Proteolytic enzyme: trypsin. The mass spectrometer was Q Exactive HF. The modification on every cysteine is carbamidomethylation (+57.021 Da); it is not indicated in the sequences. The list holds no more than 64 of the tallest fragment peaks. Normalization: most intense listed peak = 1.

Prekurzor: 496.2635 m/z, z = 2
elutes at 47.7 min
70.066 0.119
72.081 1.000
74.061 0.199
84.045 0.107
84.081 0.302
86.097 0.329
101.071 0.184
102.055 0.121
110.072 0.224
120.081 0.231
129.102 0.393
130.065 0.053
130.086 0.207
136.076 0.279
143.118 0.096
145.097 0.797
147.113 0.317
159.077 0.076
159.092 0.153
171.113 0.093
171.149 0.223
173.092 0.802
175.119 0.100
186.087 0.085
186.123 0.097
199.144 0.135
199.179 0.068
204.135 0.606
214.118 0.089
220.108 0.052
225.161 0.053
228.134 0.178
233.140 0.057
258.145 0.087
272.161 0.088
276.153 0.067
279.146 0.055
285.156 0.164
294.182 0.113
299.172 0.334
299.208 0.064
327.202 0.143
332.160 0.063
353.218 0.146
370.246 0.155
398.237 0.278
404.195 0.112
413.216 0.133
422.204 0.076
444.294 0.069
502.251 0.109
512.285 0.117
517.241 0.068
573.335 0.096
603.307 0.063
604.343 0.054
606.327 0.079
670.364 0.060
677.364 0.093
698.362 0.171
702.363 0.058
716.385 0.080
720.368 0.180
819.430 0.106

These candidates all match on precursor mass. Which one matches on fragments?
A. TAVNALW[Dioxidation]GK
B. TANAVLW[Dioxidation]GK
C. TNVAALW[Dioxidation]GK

Candidate A.

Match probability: 0.90
Peak labels: y1 at 147.113 | y2 at 204.135 | y3 at 422.204 | y5 at 606.327 | y6 at 720.368 | y7 at 819.430 | b2 at 173.092 | b3 at 272.161 | y1-H2O at 129.102 | y1-NH3 at 130.086 | y2-H2O at 186.123 | y3-H2O at 404.195 | a1 at 74.061 | a2 at 145.097 | internal AV-CO at 143.118 | internal AV at 171.113 | internal NA at 186.087 | internal VN at 214.118 | internal AVN at 285.156 | internal NAL at 299.172 | internal LW[Dioxidation] at 332.160 | internal VNAL at 398.237 | internal NALW[Dioxidation] at 517.241 | imm. V at 72.081 | imm. K-NH3 at 84.081 | imm. L/I at 86.097 | imm. W at 159.092